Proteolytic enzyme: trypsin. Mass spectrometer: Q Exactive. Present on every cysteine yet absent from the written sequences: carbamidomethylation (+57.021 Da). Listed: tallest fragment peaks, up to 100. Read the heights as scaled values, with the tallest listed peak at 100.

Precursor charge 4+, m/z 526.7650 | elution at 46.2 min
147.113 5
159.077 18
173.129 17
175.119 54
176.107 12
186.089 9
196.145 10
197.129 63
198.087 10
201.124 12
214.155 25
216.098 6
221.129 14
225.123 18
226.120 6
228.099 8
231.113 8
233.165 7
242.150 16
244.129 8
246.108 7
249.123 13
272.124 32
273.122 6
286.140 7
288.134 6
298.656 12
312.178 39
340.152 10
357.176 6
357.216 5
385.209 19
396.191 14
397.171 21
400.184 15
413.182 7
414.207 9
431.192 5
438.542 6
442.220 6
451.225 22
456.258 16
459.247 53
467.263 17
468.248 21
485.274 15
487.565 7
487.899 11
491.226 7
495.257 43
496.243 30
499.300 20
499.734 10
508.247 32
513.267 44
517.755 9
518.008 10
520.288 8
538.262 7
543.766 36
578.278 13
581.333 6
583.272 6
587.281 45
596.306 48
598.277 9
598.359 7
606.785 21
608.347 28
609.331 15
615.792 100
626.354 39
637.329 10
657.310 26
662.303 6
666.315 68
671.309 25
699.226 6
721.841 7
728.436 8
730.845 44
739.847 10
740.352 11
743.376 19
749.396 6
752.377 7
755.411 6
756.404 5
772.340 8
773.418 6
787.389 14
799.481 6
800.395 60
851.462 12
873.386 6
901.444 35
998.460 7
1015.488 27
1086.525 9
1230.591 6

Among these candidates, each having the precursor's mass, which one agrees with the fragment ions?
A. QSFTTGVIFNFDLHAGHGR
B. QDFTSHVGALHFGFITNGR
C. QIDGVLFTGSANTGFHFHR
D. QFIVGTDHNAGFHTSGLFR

Choice C (QIDGVLFTGSANTGFHFHR). Matched b and y ions by option: 3 for A, 4 for B, 22 for C and 2 for D.

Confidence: firm
Assigned peaks:
159.077,int TG
175.119,y1
186.089,int AN
198.087,int NT-H2O
214.155,a2
216.098,int NT
221.129,int FT-CO
225.123,b2-NH3
228.099,int TGS-H2O
231.113,int FT-H2O
242.150,b2
246.108,int TGS
249.123,int FT
272.124,int DGV
273.122,int SAN
286.140,int IDG
298.656,y4++
312.178,y2
340.152,b3-NH3
357.176,b3
385.209,int IDGV
396.191,b4-H2O
397.171,b4-NH3
442.220,y3-NH3
451.225,y7++
459.247,y3
485.274,a5
495.257,b5-H2O
496.243,b5-NH3
499.734,y8-NH3++
508.247,y8++
513.267,b5
543.766,y9++
578.278,y10-H2O++
587.281,y10++
596.306,y4
598.359,a6
606.785,y11-H2O++
608.347,b6-H2O
609.331,b6-NH3
615.792,y11++
626.354,b6
657.310,y12-H2O++
666.315,y12++
730.845,y13-H2O++
739.847,y13++
740.352,y13++ isotope
743.376,y5
755.411,b7-H2O
756.404,b7-H2O isotope
773.418,b7
787.389,y14-H2O++
800.395,y6
901.444,y7
998.460,y8-NH3
1015.488,y8
1086.525,y9